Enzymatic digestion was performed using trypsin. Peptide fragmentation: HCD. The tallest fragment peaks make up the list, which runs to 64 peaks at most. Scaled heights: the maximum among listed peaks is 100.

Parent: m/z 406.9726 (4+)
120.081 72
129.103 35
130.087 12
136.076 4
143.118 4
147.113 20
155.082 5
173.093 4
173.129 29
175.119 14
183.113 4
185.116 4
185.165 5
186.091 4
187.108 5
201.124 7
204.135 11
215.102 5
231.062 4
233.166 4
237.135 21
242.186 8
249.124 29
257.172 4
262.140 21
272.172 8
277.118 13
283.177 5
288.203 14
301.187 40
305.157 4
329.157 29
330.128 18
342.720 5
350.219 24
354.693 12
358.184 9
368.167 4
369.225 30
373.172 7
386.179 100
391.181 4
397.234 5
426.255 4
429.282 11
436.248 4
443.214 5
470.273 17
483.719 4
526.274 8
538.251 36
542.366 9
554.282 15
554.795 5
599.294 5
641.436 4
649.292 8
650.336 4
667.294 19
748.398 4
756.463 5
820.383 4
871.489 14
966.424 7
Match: RGDGPATVDDVLKPGK
Match confidence: very strong, 99%
Other contenders: none
PTMs: none
Chemical formula: C69H117N21O24
Calculated monoisotopic mass: 1623.8580 Da
Precursor mass error: +2.0 ppm
Share of listed intensity explained: 41%
Bonds covered: 10 of 15
Peak assignments: 386.18 is b4 | 301.19 is y3 | 129.10 is y1-H2O | 329.16 is b3 | 147.11 is y1 | 330.13 is internal VDD | 871.49 is y8 | 130.09 is y1-NH3 | 429.28 is y4 | 204.14 is y2 | 542.37 is y5 | 358.18 is a4 | 966.42 is b10-H2O | 756.46 is y7 | 443.21 is internal DDVL | 187.11 is y2-NH3 | 283.18 is y3-H2O | 368.17 is b4-H2O | 483.72 is b10-H2O^2+ | 641.44 is y6 | 436.25 is y8^2+